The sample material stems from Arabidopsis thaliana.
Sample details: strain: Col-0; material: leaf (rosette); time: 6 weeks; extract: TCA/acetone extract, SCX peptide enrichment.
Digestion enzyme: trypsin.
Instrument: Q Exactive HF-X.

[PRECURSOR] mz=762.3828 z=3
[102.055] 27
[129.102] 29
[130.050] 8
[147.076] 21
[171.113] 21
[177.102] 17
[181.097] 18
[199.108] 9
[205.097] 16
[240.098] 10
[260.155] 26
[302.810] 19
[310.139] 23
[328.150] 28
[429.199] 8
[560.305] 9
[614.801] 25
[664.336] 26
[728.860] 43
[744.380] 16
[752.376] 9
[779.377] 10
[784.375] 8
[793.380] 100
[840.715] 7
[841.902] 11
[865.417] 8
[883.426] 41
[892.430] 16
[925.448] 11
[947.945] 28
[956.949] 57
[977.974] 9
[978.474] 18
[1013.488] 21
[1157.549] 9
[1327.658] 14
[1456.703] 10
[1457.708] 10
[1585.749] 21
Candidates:
#1 VKVDRPADEM(+15.99)AVEEPTEIIGA (98%)
Mods: oxidation on M10
Mass error: +0.4 ppm
Backbone bonds with an ion: 10 of 20
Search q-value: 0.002
Precursor neutral mass: 2284.127 Da
Order taken from the database: V1-M10, G20-A21
Peaks accounted for: 147.076 is y2; 1157.549 is b10; 614.801 is b11²⁺; 1327.658 is b12; 664.336 is b12²⁺; 1456.703 is b13; 728.860 is b13²⁺; 1585.749 is b14; 793.380 is b14²⁺; 841.902 is b15²⁺; 892.430 is b16²⁺; 956.949 is b17²⁺; 1013.488 is b18²⁺; 784.375 is b14-H2O²⁺; 883.426 is b16-H2O²⁺; 947.945 is b17-H2O²⁺; 171.113 is AV internal; 181.097 is PT-H2O internal; 199.108 is PT internal; 310.139 is EPT-H2O internal; 328.150 is EPT internal; 429.199 is AVEE internal; 102.055 is E immonium; 1457.708 is b13+i